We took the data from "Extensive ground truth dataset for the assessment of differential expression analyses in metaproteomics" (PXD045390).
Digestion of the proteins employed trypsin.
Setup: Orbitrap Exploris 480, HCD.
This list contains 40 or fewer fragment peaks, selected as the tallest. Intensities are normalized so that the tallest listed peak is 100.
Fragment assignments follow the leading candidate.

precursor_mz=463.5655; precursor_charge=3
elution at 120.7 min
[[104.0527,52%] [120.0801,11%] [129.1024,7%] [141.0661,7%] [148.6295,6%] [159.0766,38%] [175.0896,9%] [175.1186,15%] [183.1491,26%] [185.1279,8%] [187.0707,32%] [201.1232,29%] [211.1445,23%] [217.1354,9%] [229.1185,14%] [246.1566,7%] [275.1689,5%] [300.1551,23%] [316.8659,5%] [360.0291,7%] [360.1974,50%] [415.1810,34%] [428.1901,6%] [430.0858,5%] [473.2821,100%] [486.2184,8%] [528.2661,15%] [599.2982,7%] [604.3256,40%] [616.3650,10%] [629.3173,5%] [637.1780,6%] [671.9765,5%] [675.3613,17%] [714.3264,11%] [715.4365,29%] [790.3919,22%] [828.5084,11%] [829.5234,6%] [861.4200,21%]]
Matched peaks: 175.1186 y1, 246.1566 y2, 360.1974 y3, 473.2821 y4, 604.3256 y5, 675.3613 y6, 790.3919 y7, 861.4200 y8, 187.0707 b2, 300.1551 b3, 415.1810 b4, 528.2661 b5, 599.2982 b6, 714.3264 b7, 159.0766 a2, 185.1279 int AL, 201.1232 int LD-CO, 229.1185 int LD, 104.0527 immonium M
Proposed peptide: DALDIADAMLNAR (prob. 99%)
Mods: none | Formula: C57H97N17O21S | Precursor error: -1.4 ppm | Explained intensity: 72% | Backbone bonds with an ion: 11 of 12 | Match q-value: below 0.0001 | Neutral mass: 1387.675 Da | Residues whose order the peaks leave open: D1-A2